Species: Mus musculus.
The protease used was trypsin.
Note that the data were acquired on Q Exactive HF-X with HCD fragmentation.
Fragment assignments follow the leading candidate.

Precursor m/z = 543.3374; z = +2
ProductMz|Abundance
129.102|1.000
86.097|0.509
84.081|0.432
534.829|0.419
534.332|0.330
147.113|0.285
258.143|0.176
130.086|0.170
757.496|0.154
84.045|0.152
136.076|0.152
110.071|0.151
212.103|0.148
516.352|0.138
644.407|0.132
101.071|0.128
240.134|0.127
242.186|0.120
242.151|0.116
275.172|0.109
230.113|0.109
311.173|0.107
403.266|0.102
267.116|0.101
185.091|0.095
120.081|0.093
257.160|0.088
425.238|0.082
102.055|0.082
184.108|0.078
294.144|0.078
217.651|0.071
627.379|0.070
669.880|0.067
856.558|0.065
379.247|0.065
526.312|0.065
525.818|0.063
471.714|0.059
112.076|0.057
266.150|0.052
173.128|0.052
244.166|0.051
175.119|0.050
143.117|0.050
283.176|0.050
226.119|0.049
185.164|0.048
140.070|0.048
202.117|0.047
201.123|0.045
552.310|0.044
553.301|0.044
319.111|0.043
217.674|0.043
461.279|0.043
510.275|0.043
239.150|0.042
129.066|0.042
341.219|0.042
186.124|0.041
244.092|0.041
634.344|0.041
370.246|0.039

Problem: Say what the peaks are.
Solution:
- y1, 147.113
- y2, 275.172
- y3, 403.266
- y4, 516.352
- y5, 644.407
- y6, 757.496
- y6++, 379.247
- y7, 856.558
- b2, 230.113
- y1-H2O, 129.102
- y1-NH3, 130.086
- y2-H2O, 257.160
- y2-NH3, 258.143
- y5-NH3, 627.379
- b2-H2O, 212.103
- b3-H2O, 311.173
- b4-NH3, 425.238
- b5-H2O, 552.310
- b5-NH3, 553.301
- b8-H2O++, 461.279
- a1, 101.071
- a2, 202.117
- prec-H2O++, 534.332
- prec-NH3++, 534.829
- int. TV-CO, 173.128
- int. TV, 201.123
- int. LQ, 242.151
- int. LK, 242.186
- int. VLQ, 341.219
- int. QLK, 370.246
- Q-NH3 immonium, 84.045
- K-NH3 immonium, 84.081
- L/I immonium, 86.097

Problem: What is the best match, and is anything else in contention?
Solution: {"QTVLQLKQK": 0.99}

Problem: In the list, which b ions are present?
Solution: b2.

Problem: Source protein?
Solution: Collagen and calcium-binding EGF domain-containing protein 1 (Ccbe1, Q3MI99), residues 212 to 220.

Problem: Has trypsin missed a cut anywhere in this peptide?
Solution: Cleavage was missed after K7, for a total of 1.

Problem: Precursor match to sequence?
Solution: Theoretical m/z = 543.3375, thus error = -0.2 ppm.